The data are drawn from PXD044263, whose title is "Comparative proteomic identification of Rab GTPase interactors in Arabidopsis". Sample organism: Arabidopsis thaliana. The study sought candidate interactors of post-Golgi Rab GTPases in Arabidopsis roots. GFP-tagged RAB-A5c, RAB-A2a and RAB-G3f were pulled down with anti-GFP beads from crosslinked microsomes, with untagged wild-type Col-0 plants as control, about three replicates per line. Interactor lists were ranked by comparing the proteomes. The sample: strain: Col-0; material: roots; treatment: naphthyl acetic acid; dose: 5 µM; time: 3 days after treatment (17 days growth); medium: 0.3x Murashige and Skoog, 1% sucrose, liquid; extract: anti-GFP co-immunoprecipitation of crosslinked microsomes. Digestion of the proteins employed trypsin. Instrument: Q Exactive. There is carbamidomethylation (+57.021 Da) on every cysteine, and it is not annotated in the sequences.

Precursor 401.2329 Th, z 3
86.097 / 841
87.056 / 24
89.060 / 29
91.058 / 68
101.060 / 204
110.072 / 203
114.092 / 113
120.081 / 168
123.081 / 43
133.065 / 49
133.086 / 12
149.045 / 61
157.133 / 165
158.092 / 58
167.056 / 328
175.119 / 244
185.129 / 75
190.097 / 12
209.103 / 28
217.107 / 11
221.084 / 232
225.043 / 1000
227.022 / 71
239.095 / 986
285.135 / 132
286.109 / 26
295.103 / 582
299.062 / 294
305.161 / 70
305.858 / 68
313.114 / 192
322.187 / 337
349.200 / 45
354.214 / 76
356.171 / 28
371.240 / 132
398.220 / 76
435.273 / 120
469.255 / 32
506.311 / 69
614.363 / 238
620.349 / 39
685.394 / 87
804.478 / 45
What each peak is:
86.097  imm L/I
322.187  y2
175.119  y1
110.072  imm H
120.081  imm F
435.273  y3
398.220  b3
305.161  y2-NH3
506.311  y4
158.092  y1-NH3
804.478  y7
620.349  y5
469.255  b4
356.171  int. FHA
87.056  imm N
Call: IFHALNALFR, 99%
Modifications: none
Formula: C58H88N16O12
Theoretical neutral mass: 1200.6768 Da
Share of listed intensity explained: 30%
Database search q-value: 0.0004
Precursor neutral mass: 1200.677 Da
Order not shown by the fragments: I1-H3